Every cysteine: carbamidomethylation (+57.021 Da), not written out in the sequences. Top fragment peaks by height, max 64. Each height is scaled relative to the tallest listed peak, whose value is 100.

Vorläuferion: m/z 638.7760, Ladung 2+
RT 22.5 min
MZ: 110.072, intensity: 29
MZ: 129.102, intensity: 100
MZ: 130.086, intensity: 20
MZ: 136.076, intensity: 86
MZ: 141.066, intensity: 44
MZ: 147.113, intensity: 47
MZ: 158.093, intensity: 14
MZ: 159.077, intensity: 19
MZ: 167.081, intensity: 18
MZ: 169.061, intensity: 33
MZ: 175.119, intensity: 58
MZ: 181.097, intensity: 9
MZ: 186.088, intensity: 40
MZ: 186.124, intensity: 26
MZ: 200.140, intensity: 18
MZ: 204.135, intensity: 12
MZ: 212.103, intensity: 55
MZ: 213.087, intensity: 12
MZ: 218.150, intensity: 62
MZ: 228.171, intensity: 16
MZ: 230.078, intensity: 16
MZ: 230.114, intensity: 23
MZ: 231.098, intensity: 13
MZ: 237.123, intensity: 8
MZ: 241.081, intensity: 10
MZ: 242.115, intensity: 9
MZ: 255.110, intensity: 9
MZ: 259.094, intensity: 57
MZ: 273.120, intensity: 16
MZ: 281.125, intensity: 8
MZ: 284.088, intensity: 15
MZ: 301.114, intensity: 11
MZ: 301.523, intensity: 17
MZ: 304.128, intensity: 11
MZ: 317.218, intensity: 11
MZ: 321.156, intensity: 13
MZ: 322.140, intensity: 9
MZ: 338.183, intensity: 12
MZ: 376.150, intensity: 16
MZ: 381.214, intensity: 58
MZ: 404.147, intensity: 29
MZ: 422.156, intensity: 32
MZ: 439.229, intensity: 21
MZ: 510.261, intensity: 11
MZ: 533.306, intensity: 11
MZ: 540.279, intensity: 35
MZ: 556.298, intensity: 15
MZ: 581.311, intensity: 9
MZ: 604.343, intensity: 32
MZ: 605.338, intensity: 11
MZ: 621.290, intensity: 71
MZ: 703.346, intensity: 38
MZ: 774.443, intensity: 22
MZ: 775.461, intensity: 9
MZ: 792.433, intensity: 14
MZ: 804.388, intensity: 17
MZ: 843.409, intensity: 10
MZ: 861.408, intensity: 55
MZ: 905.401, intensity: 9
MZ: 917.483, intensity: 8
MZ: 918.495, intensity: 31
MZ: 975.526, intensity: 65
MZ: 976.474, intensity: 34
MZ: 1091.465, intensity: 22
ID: ANDDGTYTTYR
Estimated confidence: 0.99
Modified residues: none
Molecular formula: C53H77N15O22
Monoisotopic mass: 1275.5368 Da
Precursor error: +0.5 ppm
Bond coverage: 9 of 10
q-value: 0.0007
Specificity: one end was not made by the enzyme
Residues whose order the peaks leave open: A1-N2
Explained peaks: y1 = 175.119; y2 = 338.183; y3 = 439.229; y4 = 540.279; y5 = 703.346; y6 = 804.388; y7 = 861.408; y9 = 1091.465; b2 = 186.088; b3 = 301.114; y2-NH3 = 321.156; y7-H2O = 843.409; b2-NH3 = 169.061; b3-NH3 = 284.088; a2 = 158.093; a3 = 273.120; int GTY-H2O = 304.128; int GTY = 322.140; imm Y = 136.076

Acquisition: Organism of origin: Streptomyces peucetius subsp. caesius. Protease used: trypsin. How were the spectra acquired? On Q Exactive HF, using HCD.